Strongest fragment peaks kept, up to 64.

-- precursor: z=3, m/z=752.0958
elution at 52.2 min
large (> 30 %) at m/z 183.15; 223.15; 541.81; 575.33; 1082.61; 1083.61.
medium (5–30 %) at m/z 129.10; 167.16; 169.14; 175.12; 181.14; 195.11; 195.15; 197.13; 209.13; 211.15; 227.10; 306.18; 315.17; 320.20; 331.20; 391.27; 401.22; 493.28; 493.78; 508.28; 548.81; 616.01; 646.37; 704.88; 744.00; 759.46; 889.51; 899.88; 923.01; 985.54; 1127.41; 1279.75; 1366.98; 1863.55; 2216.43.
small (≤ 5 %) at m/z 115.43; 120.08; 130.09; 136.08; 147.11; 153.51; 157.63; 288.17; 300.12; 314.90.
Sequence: SDPIPGAKPLPVPPELAPFVGR
Confidence: 90%
Theoretical neutral mass: 2253.2521 Da; Explained intensity: 36%; Protein: BAR/IMD domain-containing adapter protein 2 (BAIAP2, Q9UQB8); Taxon: Homo sapiens; Precursor neutral mass: 2253.266 Da
Fragment ions: 541.81 (y10++) | 1082.61 (y10) | 575.33 (y5) | 493.78 (y9++ isotope) | 759.46 (y7) | 493.28 (y9++) | 508.28 (internal PPELA) | 175.12 (y1) | 646.37 (y6) | 300.12 (b3) | 288.17 (y5++) | 120.08 (imm(F))

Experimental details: Source species: Homo sapiens. How were the ions fragmented? By HCD.